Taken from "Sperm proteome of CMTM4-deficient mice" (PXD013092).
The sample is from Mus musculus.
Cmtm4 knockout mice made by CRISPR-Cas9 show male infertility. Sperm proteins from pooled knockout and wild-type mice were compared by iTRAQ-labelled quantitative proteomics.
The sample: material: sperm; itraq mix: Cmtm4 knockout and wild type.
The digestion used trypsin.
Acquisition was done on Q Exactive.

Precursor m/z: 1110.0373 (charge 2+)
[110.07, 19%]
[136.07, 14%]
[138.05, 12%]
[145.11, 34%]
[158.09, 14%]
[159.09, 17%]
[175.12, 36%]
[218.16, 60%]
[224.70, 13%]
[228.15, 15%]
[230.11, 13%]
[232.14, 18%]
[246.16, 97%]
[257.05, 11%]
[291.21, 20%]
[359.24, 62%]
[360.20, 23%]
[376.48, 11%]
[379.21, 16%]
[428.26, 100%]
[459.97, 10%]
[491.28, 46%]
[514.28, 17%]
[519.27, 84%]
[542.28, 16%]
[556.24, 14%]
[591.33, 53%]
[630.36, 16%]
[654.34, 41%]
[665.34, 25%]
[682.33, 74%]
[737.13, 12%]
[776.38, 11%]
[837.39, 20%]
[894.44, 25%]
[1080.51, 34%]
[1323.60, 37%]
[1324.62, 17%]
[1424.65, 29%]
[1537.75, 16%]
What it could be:
- [iTRAQ4plex]-TIC[Carbamidomethyl]YITGWGETQGTFGAGR (99%)
PTMs: an iTRAQ 4-plex tag on the N-terminus and carbamidomethylation on C3 | Formula: C95[13C]3H147N26[15N]O30S | Precursor mass error: +0.1 ppm | Backbone bonds with an ion: 12 of 18 | Protein: Plasminogen (Plg, P20918) | Protein positions: 699-717 | Protein's organism: Mus musculus | Neutral mass: 2218.060 Da | Residues the ladder does not order: G7-W8, G9-E10, T11-Q12, G13-F15, G16-A17
Fragment assignments: 246.16 b1, 519.27 b3, 682.33 b4, 359.24 b2, 218.16 a1, 491.28 a3, 654.34 a4, 1323.60 y13, 175.12 y1, 1080.51 y11, 145.11 tag ion, 1424.65 y14, 894.44 y9, 665.34 y7, 360.20 y4, 232.14 y2, 159.09 Imm-W, 1537.75 y15, 136.07 Imm-Y, 158.09 y1-NH3, 230.11 internal TQ, 776.38 y8-NH3